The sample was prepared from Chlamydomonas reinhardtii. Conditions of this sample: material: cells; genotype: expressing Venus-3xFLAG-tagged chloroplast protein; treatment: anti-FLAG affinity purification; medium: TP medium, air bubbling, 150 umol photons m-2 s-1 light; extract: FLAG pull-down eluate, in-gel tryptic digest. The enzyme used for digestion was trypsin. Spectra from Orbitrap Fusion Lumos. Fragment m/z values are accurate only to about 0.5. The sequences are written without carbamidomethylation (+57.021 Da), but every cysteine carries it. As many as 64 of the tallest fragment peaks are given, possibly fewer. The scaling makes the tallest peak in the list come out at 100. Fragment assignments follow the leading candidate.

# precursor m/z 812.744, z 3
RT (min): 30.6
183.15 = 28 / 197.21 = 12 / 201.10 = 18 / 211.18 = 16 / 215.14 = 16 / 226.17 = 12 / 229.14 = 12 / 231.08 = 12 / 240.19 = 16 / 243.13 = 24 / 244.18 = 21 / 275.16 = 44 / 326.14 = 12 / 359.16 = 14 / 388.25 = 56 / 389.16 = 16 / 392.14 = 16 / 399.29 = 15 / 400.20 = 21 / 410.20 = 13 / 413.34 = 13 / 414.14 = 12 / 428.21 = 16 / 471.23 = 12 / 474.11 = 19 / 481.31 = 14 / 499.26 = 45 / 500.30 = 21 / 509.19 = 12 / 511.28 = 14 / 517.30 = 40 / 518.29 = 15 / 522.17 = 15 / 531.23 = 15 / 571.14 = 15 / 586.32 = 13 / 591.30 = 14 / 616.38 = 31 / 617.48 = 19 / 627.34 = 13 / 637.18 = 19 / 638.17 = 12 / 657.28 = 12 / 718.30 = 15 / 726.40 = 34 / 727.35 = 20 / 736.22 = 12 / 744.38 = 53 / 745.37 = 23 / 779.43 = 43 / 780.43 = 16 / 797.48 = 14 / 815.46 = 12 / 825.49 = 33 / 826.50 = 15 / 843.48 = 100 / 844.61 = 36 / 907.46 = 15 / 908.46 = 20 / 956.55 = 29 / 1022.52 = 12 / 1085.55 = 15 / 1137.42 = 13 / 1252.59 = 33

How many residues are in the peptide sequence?
A total of 24 residues.

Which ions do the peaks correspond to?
{"275.16": "y3+ +GAK", "388.25": "y4+ +I", "517.30": "y5+ +E", "616.38": "y6+ +V", "779.43": "y7+ +Y", "907.46": "y9+ +GA", "1022.52": "y10+ +D", "1137.42": "y11+ +D", "1252.59": "y12+ +D", "797.48": "y15++ +IEV", "400.20": "b4+", "499.26": "b5+ +V", "586.32": "b6+ +S", "744.38": "b8+ +GT", "843.48": "b9+ +V", "956.55": "b10+ +I", "1085.55": "b11+ +E", "481.31": "b5-H2O+", "726.40": "b8-H2O+", "825.49": "b9-H2O+", "815.46": "a9+", "201.10": "y2-NH3+ or b4++", "389.16": "y4+ isotope", "518.29": "y5+ isotope", "745.37": "b8+ isotope", "780.43": "y7+ isotope", "826.50": "b9-H2O+ isotope", "844.61": "b9+ isotope"}

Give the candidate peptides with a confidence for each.
VGDKVSGTVIEVDDDGAYVEIGAK
Certainty: 99%
Could also be: none close

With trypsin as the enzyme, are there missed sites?
1 left uncut: after K4.

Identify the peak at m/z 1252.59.
m/z 1252.59 is labelled y12+, which refers to the last 12 residues (DDDGAYVEIGAK), charge 1+.

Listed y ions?
y3, y4, y5, y6, y7, y9, y10, y11, y12 and y15.